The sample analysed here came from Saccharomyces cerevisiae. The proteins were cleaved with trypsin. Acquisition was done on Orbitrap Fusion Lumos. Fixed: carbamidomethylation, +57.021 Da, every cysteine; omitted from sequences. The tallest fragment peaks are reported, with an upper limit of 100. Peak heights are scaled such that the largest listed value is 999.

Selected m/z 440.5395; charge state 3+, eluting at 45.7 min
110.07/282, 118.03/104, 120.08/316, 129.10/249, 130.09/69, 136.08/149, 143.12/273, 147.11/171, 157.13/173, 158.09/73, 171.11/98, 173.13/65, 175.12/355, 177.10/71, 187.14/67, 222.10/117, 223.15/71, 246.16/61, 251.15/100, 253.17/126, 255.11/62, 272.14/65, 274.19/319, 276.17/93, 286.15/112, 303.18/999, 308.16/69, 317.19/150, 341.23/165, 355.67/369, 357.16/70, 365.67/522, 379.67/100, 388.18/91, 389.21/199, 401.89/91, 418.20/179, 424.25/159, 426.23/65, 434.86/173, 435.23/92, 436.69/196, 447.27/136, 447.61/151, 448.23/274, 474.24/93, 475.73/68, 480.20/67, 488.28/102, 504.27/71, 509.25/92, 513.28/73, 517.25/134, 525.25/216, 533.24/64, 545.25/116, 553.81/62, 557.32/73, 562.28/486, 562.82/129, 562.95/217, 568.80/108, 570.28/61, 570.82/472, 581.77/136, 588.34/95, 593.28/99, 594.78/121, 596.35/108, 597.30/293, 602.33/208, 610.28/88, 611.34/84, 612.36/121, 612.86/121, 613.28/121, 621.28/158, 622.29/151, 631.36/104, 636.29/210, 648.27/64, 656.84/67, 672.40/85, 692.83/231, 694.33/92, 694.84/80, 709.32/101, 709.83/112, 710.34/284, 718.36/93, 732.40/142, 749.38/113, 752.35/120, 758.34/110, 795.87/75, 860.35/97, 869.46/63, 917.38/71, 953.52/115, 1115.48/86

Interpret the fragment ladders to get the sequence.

Taking the precursor at m/z 440.5395 with its charge of 3+, we get a neutral mass of 1318.597 Da.

y-ion ladder, read starting at the C-terminus, from H2O plus a proton (19.018):
y1 175.12: +156.10 = R
y2 246.16: +71.04 = A
y3 317.19: +71.03 = A
y4 448.23: +131.04 = M
y5 562.28: +114.05 = N
From: last y ion; to: whole peptide (MH+); difference: 757.32 = a stretch of undetermined residues

b series | from N-terminus | start H+ (1.007):
b2 272.14: +271.13 = a gap that may be D + R (this step gives no order)
b4 621.28: +349.14 = a gap that may be W + Y (this step gives no order)
b5 758.34: +137.06 = H

From these steps alone: {271.13}{349.14}HNMAAR.

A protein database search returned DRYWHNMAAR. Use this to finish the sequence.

Gap 271.13 -> DR (271.128)
Gap 349.14 -> YW (349.143)
Peptide mass: 1318.599 Da (calculated).

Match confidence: 99%
Peaks accounted for:
y1 +R	175.12
y2 +A	246.16
y3 +A	317.19
y4 +M	448.23
y5 +N	562.28
b2 +DR	272.14
b4 +YW	621.28
b5 +H	758.34
b5++	379.67
b6++ +N	436.69
y1-NH3	158.09
y5-NH3	545.25
b2-NH3	255.11
a4	593.28
prec-NH3+++	434.86
imm H	110.07
imm Y	136.08